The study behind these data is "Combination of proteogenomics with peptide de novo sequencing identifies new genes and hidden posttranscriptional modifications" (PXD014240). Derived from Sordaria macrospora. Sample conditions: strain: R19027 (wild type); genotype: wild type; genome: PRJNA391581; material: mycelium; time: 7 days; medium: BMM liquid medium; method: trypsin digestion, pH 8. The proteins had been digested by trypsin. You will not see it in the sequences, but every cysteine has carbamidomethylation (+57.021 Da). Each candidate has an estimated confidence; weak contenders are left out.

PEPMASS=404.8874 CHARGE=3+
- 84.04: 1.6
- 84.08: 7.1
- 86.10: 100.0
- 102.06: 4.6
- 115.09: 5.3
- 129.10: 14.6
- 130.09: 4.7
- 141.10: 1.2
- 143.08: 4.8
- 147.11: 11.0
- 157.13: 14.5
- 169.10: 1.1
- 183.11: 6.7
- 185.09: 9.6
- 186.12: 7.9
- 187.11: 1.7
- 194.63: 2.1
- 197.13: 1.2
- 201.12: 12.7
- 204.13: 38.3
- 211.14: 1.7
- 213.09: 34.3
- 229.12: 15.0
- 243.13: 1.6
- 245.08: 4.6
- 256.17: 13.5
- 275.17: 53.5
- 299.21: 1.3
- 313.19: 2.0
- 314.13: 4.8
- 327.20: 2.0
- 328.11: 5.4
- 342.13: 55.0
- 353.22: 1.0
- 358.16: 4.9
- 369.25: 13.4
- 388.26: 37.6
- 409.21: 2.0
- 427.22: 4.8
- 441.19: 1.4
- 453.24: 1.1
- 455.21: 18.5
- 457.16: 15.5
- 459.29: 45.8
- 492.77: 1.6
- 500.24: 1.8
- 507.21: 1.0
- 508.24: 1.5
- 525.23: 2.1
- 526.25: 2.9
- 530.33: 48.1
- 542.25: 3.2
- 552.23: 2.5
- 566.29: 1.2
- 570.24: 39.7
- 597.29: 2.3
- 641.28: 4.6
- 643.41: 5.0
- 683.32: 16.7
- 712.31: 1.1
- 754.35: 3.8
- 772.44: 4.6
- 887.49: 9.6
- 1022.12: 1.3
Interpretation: IDPDELAALAGK - high
Mods: none | Monoisotopic mass: 1211.6398 Da | Error: +0.5 ppm | Explained intensity: 92% | From protein: J domain-containing protein (SMACR_01211, A0A8S8ZQ27) | Residues: 397-408 | Neutral mass: 1211.640 Da | Residues the ladder does not order: I1-D2
Peak assignments: Imm-E-H2O = 84.04, Imm-K-NH3 = 84.08, Imm-L/I = 86.10, Imm-E = 102.06, internal-AA-CO = 115.09, y1-H2O = 129.10, y1-NH3 = 130.09, internal-AA = 143.08, y1 = 147.11, internal-DP-CO = 185.09, y2-H2O = 186.12, y2-NH3 = 187.11, y4++ = 194.63, a2 = 201.12, y2 = 204.13, internal-DP = 213.09, b2 = 229.12, internal-EL = 243.13, internal-DE = 245.08, internal-LAA = 256.17, y3 = 275.17, internal-ALAG = 313.19, internal-AALA = 327.20, internal-DPD = 328.11, internal-PDE = 342.13, internal-DEL = 358.16, internal-LAAL = 369.25, y4 = 388.26, b4 = 441.19, internal-PDEL = 455.21, internal-DPDE = 457.16, y5 = 459.29, y10++ = 492.77, internal-PDELA = 526.25, y6 = 530.33, a5 = 542.25, b5-H2O = 552.23, b5 = 570.24, internal-PDELAA = 597.29, y7 = 643.41, b6 = 683.32, b7 = 754.35, y9 = 887.49